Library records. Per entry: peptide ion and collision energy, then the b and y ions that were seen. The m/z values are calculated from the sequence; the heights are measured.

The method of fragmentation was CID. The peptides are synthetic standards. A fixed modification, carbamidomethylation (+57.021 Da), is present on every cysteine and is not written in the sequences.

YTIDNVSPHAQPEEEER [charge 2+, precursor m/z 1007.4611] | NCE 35
#1 304.1616,33 "y2"
#2 378.2024,1 "b3"
#3 433.2041,45 "y3"
#4 493.2293,20 "b4"
#5 494.2225,10 "y8++"
#6 514.2458,2 "b9++"
#7 562.2467,118 "y4"
#8 562.7520,118 "y9++"
#9 607.2722,20 "b5"
#10 611.2784,71 "y10++"
#11 654.7944,16 "y11++"
#12 662.3200,24 "b12++"
#13 691.2893,25 "y5"
#14 704.3286,25 "y12++"
#15 706.3406,49 "b6"
#16 726.8413,2 "b13++"
#17 761.3500,170 "y13++"
#18 788.3421,880 "y6"
#19 793.3727,41 "b7"
#20 818.8635,108 "y14++"
#21 875.4056,103 "y15++"
#22 890.4254,11 "b8"
#23 916.4007,232 "y7"
#24 920.4052,3 "b16++"
#25 925.9294,11 "y16++"
#26 987.4378,250 "y8"
#27 1027.4844,70 "b9"
#28 1098.5215,205 "b10"
#29 1124.4967,119 "y9"
#30 1221.5494,999 "y10"
#31 1226.5801,502 "b11"
#32 1308.5815,679 "y11"
#33 1323.6328,6 "b12"
#34 1407.6499,70 "y12"
#35 1452.6754,42 "b13"
#36 1521.6929,40 "y13"
#37 1581.7180,29 "b14"
#38 1636.7197,21 "y14"
#39 1710.7606,47 "b15"
#40 1749.8038,6 "y15"
#41 1839.8032,27 "b16"
#42 1850.8516,1 "y16"

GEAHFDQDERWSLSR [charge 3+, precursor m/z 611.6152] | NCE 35
#1 175.1190,9 "y1"
#2 187.0713,8 "b2"
#3 198.0873,2 "b4++"
#4 258.1085,8 "b3"
#5 262.1510,10 "y2"
#6 271.6215,2 "b5++"
#7 324.6768,13 "y5++"
#8 329.1350,5 "b6++"
#9 375.2350,5 "y3"
#10 393.1643,4 "b7++"
#11 395.1674,39 "b4"
#12 402.7274,52 "y6++"
#13 462.2671,20 "y4"
#14 467.2487,999 "y7++"
#15 515.1990,9 "b9++"
#16 524.7621,15 "y8++"
#17 542.2358,48 "b5"
#18 588.7914,195 "y9++"
#19 593.2496,191 "b10++"
#20 646.3049,125 "y10++"
#21 648.3464,133 "y5"
#22 657.2627,83 "b6"
#23 686.2892,13 "b11++"
#24 719.8391,446 "y11++"
#25 729.8053,16 "b12++"
#26 785.3213,15 "b7"
#27 804.4475,13 "y6"
#28 823.8871,104 "y13++"
#29 829.8633,170 "b14++"
#30 888.4084,13 "y14++"
#31 900.3483,292 "b8"
#32 933.4901,6 "y7"
#33 1029.3909,6 "b9"
#34 1048.5171,8 "y8"
#35 1176.5756,1 "y9"
#36 1185.4919,5 "b10"
#37 1291.6025,1 "y10"

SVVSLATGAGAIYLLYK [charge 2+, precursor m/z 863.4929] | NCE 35
#1 286.1761,11 "b3"
#2 310.1761,100 "y2"
#3 373.2082,17 "b4"
#4 423.2602,144 "y3"
#5 470.7787,4 "y8++"
#6 486.2922,32 "b5"
#7 506.2973,5 "y9++"
#8 536.3442,189 "y4"
#9 557.3293,61 "b6"
#10 585.3319,2 "y11++"
#11 620.8505,3 "y12++"
#12 658.3770,108 "b7"
#13 699.4076,369 "y5"
#14 715.3985,61 "b8"
#15 720.9085,22 "y14++"
#16 770.4427,79 "y15++"
#17 786.4356,227 "b9"
#18 812.4916,186 "y6"
#19 843.4570,127 "b10"
#20 883.5287,300 "y7"
#21 914.4942,90 "b11"
#22 940.5502,999 "y8"
#23 1011.5873,357 "y9"
#24 1027.5782,168 "b12"
#25 1068.6088,714 "y10"
#26 1169.6565,468 "y11"
#27 1190.6416,103 "b13"
#28 1240.6936,301 "y12"
#29 1303.7256,108 "b14"
#30 1353.7777,34 "y13"
#31 1416.8097,128 "b15"
#32 1440.8097,42 "y14"
#33 1539.8781,3 "y15"
#34 1579.8730,84 "b16"

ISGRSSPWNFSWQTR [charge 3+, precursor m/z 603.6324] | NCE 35
#1 175.1190,14 "y1"
#2 201.1234,30 "b2"
#3 207.6266,1 "b4++"
#4 251.1426,15 "b5++"
#5 258.1448,16 "b3"
#6 276.1666,82 "y2"
#7 295.6559,52 "y4++"
#8 339.1719,35 "y5++"
#9 343.1850,50 "b7++"
#10 404.2252,312 "y3"
#11 412.7061,67 "y6++"
#12 414.2459,46 "b4"
#13 436.2247,146 "b8++"
#14 469.7276,42 "y7++"
#15 493.2462,262 "b9++"
#16 501.2780,84 "b5"
#17 562.7672,87 "y8++"
#18 566.7803,568 "b10++"
#19 588.3100,411 "b6"
#20 590.3045,999 "y4"
#21 610.2964,74 "b11++"
#22 611.2936,45 "y9++"
#23 654.8096,85 "y10++"
#24 677.3365,540 "y5"
#25 685.3628,116 "b7"
#26 698.3256,64 "y11++"
#27 703.3360,180 "b12++"
#28 767.3653,180 "b13++"
#29 776.3762,67 "y12++"
#30 817.8892,78 "b14++"
#31 824.4050,206 "y6"
#32 848.4030,314 "y14++"
#33 871.4421,126 "b8"
#34 938.4479,143 "y7"
#35 985.4850,93 "b9"
#36 1124.5272,11 "y8"
#37 1132.5535,8 "b10"
#38 1219.5854,27 "b11"
#39 1221.5800,2 "y9"
#40 1533.7234,14 "b13"

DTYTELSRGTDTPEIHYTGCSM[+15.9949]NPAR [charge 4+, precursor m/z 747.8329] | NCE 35
#1 217.0819,24 "b2"
#2 246.1561,1 "y2"
#3 302.6472,4 "y5++"
#4 343.2088,31 "y3"
#5 380.1452,36 "b3"
#6 426.1786,8 "y7++"
#7 437.1852,9 "y11+++"
#8 454.6893,15 "y8++"
#9 457.2518,65 "y4"
#10 474.8799,54 "y12+++"
#11 481.1929,67 "b4"
#12 483.7300,36 "b8++"
#13 512.2407,37 "b9++"
#14 550.2451,139 "y14+++"
#15 562.7646,127 "b10++"
#16 583.9276,75 "y15+++"
#17 586.7448,61 "y10++"
#18 604.2872,29 "y5"
#19 606.2831,10 "b16+++"
#20 610.2355,52 "b5"
#21 620.2780,57 "b11++"
#22 622.2700,22 "y16+++"
#23 655.2742,55 "y11++"
#24 670.8019,363 "b12++"
#25 691.3192,91 "y6"
#26 711.8163,177 "y12++"
#27 713.3273,76 "b19+++"
#28 723.3196,157 "b6"
#29 726.9933,184 "y19+++"
#30 776.3376,30 "y13++"
#31 783.8495,12 "b14++"
#32 793.6987,414 "y21+++"
#33 795.6815,150 "b21+++"
#34 810.3516,37 "b7"
#35 824.8640,675 "y14++"
#36 836.7129,478 "y22+++"
#37 844.6933,71 "b22+++"
#38 851.3499,20 "y7"
#39 870.3954,999 "y23+++"
#40 875.3878,221 "y15++"
#41 882.7076,25 "b23+++"
#42 908.3713,35 "y8"
#43 908.9210,41 "b16++"
#44 915.0585,16 "b24+++"
#45 932.9012,345 "y16++"
#46 938.7375,14 "b25+++"
#47 958.4325,454 "y25+++"
#48 966.4527,34 "b8"
#49 983.4251,39 "y17++"
#50 990.4527,2 "b17++"
#51 1009.4190,46 "y9"
#52 1011.9359,130 "y18++"
#53 1023.4742,62 "b9"
#54 1040.9766,14 "b18++"
#55 1069.4873,13 "b19++"
#56 1124.5219,32 "b10"
#57 1149.5026,21 "b20++"
#58 1172.4823,17 "y10"
#59 1193.0186,12 "b21++"
#60 1239.5488,23 "b11"
#61 1266.5363,1 "b22++"
#62 1309.5413,6 "y11"
#63 1323.5577,20 "b23++"
#64 1340.5964,15 "b12"
#65 1422.6252,1 "y12"